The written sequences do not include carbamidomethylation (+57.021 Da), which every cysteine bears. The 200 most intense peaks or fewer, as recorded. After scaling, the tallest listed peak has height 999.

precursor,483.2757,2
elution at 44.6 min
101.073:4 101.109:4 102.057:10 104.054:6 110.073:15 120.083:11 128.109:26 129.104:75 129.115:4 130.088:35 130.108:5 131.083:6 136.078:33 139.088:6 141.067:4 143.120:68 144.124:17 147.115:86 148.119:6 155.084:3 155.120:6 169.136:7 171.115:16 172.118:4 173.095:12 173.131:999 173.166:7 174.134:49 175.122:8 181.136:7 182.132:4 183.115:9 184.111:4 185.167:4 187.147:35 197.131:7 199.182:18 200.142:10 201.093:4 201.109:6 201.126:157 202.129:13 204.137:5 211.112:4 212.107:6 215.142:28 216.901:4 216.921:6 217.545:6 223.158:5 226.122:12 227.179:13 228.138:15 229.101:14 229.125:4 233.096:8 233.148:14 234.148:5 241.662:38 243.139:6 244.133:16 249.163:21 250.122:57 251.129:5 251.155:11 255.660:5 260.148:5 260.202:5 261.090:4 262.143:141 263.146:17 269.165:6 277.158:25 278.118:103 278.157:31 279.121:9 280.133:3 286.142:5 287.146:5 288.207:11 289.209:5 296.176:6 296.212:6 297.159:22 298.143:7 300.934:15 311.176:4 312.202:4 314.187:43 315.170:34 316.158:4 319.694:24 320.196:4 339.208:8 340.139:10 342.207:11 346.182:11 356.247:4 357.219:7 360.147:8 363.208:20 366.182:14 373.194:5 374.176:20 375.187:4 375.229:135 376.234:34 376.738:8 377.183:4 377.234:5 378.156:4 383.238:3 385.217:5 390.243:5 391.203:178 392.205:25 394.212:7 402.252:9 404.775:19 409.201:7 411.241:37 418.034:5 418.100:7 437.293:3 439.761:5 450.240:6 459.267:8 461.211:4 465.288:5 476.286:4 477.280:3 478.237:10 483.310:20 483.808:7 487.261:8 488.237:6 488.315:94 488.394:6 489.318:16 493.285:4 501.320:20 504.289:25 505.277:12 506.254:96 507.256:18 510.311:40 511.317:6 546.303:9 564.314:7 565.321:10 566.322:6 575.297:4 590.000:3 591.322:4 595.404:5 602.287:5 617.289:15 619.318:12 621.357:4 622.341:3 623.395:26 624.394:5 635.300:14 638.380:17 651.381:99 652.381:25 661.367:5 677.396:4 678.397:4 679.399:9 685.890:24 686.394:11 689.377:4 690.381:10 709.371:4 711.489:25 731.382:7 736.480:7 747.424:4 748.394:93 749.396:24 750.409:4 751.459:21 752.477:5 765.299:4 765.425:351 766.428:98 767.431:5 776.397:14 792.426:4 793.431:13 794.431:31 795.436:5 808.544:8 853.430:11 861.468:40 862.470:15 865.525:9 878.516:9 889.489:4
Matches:
* SLNYLIDK [very strong]
Modified residues: none
Mass error: +14.4 ppm
Neutral mass: 964.537 Da
Order not fixed by the main ion series: none
Fragment assignments: [(101.109, "immonium K"), (129.104, "y1-H2O+"), (130.088, "y1-NH3+"), (130.108, "y1-H2O+ isotope"), (136.078, "immonium Y"), (147.115, "y1+"), (148.119, "y1+ isotope"), (173.131, "a2+"), (174.134, "a2+ isotope"), (183.115, "b2-H2O+"), (199.182, "LI-CO internal"), (200.142, "LN-CO internal"), (201.126, "b2+"), (202.129, "b2+ isotope"), (227.179, "LI internal"), (228.138, "LN internal"), (244.133, "y2-H2O+"), (249.163, "YL-CO internal"), (250.122, "NY-CO internal"), (262.143, "y2+"), (263.146, "y2+ isotope"), (277.158, "YL internal"), (278.118, "NY internal"), (279.121, "NY internal isotope"), (297.159, "b3-H2O+"), (298.143, "b3-NH3+"), (315.170, "b3+"), (342.207, "LID internal"), (357.219, "y3-H2O+"), (375.229, "y3+"), (376.234, "y3+ isotope"), (377.234, "y3+ 2nd isotope"), (390.243, "YLI internal"), (391.203, "LNY internal"), (392.205, "LNY internal isotope"), (439.761, "y7++"), (450.240, "a4+"), (461.211, "b4-NH3+"), (478.237, "b4+"), (488.315, "y4+"), (489.318, "y4+ isotope"), (504.289, "LNYL internal"), (591.322, "b5+"), (651.381, "y5+"), (652.381, "y5+ isotope"), (748.394, "y6-NH3+"), (749.396, "y6-NH3+ isotope"), (765.425, "y6+"), (766.428, "y6+ isotope"), (767.431, "y6+ 2nd isotope"), (878.516, "y7+")]

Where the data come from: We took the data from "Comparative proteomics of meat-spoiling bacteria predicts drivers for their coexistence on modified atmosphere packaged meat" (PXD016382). Conditions of this sample: material: bacterial cells; medium: meat simulation medium; time: exponential growth phase. The proteins were cleaved with trypsin. Instrument used: Q Exactive HF-X. Fragmentation used: HCD.